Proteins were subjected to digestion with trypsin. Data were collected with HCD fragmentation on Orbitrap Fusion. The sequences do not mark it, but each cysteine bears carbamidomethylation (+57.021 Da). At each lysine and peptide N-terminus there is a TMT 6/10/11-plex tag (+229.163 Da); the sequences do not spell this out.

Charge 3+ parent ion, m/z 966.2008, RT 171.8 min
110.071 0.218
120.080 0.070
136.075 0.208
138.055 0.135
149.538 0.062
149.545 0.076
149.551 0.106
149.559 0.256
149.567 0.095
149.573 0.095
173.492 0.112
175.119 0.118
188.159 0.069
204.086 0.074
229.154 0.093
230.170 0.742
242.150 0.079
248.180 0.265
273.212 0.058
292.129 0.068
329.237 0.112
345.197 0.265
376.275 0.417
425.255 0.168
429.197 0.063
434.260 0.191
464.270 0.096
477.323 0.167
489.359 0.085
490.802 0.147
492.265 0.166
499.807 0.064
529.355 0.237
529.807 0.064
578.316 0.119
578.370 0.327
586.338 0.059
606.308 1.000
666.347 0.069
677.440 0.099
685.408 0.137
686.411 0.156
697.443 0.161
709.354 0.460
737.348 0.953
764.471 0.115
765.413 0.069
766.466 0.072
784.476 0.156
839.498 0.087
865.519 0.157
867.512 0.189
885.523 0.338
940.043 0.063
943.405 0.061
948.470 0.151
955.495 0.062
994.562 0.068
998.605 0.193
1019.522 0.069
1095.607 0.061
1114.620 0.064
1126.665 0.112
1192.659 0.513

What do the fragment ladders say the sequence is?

The precursor at m/z 966.2008, charge 3+, has a neutral mass of 2895.581 Da.

y ladder (C-terminus first), start = water + proton (19.018):
y1 376.275: +357.257 = K(+229.16)
y2 477.323: +101.048 = T
y3 578.370: +101.047 = T
y4 677.440: +99.070 = V
y5 764.471: +87.031 = S
y6 865.519: +101.048 = T
y7 994.562: +129.043 = E
y8 1095.607: +101.045 = T
y9 1192.659: +97.052 = P
Subtract the last y ion from the whole peptide (MH+): 1703.93 = a gap, left open

For the b series, read from the N-terminus and start from a proton (1.007):
b1 329.237: +328.230 = V with the terminal +229.16
b3 529.355: +200.118 = a mass that would fit L/I + S, or T + V
b5 697.443: +168.088 = a mass that would fit A + P
b6 784.476: +87.033 = S
b7 885.523: +101.047 = T
b8 998.605: +113.082 = L/I
b9 1126.665: +128.060 = Q

b 1126.665 plus y 1192.659 differs from the neutral mass plus two protons by 578.27 = a gap, left open

Combined: V[gap 200.118][gap 168.088]STLQ[gap 578.27]PTETSVTTK. These steps give only the mass of each gap. Each L may be isoleucine.

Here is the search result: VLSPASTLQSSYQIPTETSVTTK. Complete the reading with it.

200.118: LS, 200.116 by calculation
168.088: PA, 168.090 by calculation
578.27: SSYQI, 578.270 by calculation
Peptide mass: 2895.585 Da (calculated).

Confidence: confident, 99%
Peak annotations: immonium Y 136.08 | tag ion 230.17 | b1 329.24 | y1 376.28 | int PTET 429.20 | y2 477.32 | b3 529.36 | y3 578.37 | y4 677.44 | b5 697.44 | y5 764.47 | b6-18 766.47 | b6 784.48 | y6 865.52 | b7-18 867.51 | b7 885.52 | y7 994.56 | b8 998.61 | y8 1095.61 | b9 1126.67 | y9 1192.66